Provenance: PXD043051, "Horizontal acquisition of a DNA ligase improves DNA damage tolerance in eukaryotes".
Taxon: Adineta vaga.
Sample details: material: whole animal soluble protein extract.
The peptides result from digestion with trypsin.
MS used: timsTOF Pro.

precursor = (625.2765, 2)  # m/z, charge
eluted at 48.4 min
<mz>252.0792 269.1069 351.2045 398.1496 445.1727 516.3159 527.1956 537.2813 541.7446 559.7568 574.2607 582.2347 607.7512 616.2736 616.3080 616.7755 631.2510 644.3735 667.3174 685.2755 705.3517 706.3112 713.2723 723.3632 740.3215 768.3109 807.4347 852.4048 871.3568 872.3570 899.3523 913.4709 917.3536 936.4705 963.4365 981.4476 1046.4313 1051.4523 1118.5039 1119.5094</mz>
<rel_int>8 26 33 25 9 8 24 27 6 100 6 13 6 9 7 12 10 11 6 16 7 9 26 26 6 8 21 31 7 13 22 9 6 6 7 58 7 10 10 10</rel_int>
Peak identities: 351.2045 = y3, 537.2813 = y4, 723.3632 = y5, 852.4048 = y6, 981.4476 = y7, 1118.5039 = y8, 559.7568 = y8 2+, 269.1069 = b2, 398.1496 = b3, 527.1956 = b4, 713.2723 = b5, 899.3523 = b6, 963.4365 = y7-H2O, 685.2755 = a5, 871.3568 = a6, 616.2736 = parent-H2O 2+, 445.1727 = internal-EEW, 582.2347 = internal-HEEW, 631.2510 = internal-EEWW, 616.7755 = parent-H2O 2+ isotope, 1119.5094 = y8 isotope
Best hit: MHEEWWFGK, 0.99
PTMs: none | Theoretical neutral mass: 1248.5386 Da | Bond coverage: 6 of 8 | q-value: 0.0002 | Observed mass: 1248.538 Da